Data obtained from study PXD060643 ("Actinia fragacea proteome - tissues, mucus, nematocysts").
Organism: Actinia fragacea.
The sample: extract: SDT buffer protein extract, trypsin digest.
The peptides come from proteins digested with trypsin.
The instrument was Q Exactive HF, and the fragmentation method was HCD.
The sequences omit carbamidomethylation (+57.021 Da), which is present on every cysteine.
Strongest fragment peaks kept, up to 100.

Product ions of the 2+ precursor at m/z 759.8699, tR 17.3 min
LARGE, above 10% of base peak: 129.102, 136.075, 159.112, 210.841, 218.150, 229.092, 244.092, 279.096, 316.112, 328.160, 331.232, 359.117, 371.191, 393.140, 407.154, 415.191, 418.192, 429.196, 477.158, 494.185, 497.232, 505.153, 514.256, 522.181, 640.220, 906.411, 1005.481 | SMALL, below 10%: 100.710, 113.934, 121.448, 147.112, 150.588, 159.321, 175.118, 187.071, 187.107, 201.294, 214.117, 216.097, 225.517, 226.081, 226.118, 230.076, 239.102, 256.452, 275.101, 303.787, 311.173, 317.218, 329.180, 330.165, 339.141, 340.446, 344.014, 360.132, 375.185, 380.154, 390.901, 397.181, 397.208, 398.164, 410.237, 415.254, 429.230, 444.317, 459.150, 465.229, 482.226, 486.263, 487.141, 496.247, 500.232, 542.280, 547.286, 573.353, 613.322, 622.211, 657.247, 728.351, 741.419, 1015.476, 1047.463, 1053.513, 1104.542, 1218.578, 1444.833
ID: SVNNVVPSQEGSSSK (almost certain, 99%)
Chemical formula: C61H103N19O26
Share of listed intensity explained: 32%
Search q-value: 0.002
Protein: Heat shock 70 kDa protein 4-like isoform X1 (LOC116299018, A0A6P8I4K5)
Neutral mass: 1517.725 Da
Peptide ends: one end was not made by the enzyme
Ion assignments: y1+ 147.112 | y5+ 465.229 | y9+ 906.411 | y10+ 1005.481 | y11+ 1104.542 | y12+ 1218.578 | b2+ 187.107 | b4+ 415.191 | b5+ 514.256 | b6+ 613.322 | y1-H2O+ 129.102 | b4-H2O+ 397.181 | b4-NH3+ 398.164 | b5-H2O+ 496.247 | b5-NH3+ 497.232 | a2+ 159.112 | a5+ 486.263 | int(VNN) 328.160 | int(NVVP) 410.237